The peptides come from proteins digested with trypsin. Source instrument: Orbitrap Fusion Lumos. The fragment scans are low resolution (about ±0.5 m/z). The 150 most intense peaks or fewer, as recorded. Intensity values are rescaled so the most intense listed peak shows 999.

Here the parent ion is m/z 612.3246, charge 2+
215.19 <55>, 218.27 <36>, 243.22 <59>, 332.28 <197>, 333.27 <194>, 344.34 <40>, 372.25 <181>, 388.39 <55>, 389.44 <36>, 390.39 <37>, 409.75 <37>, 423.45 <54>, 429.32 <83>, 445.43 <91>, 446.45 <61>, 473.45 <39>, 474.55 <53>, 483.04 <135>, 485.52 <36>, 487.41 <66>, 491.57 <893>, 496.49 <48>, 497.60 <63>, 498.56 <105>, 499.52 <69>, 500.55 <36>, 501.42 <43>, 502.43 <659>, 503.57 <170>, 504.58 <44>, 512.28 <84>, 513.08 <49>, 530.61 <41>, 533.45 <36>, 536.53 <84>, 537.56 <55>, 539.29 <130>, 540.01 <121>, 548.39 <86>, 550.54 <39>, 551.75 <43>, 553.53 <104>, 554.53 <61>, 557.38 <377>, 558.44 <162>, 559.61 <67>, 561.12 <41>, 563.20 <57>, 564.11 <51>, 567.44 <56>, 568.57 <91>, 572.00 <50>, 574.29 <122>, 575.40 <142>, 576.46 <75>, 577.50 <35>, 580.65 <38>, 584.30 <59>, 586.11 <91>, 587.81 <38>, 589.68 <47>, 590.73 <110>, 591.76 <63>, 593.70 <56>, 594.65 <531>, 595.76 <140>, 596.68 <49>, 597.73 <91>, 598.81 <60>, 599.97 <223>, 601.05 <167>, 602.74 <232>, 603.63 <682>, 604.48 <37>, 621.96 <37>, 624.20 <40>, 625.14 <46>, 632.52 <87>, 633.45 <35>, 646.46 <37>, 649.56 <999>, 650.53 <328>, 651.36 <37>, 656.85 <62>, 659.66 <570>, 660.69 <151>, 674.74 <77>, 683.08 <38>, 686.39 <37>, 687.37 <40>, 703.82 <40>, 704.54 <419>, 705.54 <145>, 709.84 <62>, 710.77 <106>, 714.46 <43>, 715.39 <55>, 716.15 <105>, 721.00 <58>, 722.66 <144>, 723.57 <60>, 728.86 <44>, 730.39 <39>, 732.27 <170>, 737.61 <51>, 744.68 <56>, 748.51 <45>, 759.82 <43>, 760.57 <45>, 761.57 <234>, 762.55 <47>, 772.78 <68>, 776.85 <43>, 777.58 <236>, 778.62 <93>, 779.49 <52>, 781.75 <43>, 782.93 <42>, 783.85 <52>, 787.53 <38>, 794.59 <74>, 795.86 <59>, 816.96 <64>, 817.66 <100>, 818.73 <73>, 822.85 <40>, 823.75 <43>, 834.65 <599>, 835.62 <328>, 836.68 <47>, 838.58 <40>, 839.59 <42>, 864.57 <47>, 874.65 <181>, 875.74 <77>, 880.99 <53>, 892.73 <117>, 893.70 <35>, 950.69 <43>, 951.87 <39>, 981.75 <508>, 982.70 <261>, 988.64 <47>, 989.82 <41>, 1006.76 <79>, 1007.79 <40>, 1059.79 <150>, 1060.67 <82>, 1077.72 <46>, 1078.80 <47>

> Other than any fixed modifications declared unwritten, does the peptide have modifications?
No.

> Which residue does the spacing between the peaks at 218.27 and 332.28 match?
Spacing 114.01 -> asparagine (N), residue mass 114.04.

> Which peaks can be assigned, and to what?
218.27,y2
332.28,y3
445.43,y4
502.43,y5
649.56,y6
777.58,y7
834.65,y8
981.75,y9
491.57,y9²⁺
243.22,b2
390.39,b3
575.40,b5
722.66,b6
892.73,b8
1006.76,b9
632.52,y6-NH3
817.66,y8-NH3
372.25,b3-H2O
429.32,b4-H2O
557.38,b5-H2O
704.54,b6-H2O
761.57,b7-H2O
874.65,b8-H2O
988.64,b9-H2O
1059.79,b10-H2O
603.63,p-H2O²⁺
503.57,y5 13C
633.45,y6-NH3 13C
650.53,y6 13C
705.54,b6-H2O 13C
723.57,b6 13C
778.62,y7 13C
835.62,y8 13C
875.74,b8-H2O 13C
893.70,b8 13C
982.70,y9 13C
1007.79,b9 13C

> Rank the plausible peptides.
ELFGQFGLNAK
Conf.: secure

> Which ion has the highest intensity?
You are looking at y6 at m/z 649.56, which corresponds to the last 6 residues (FGLNAK), charge 1+.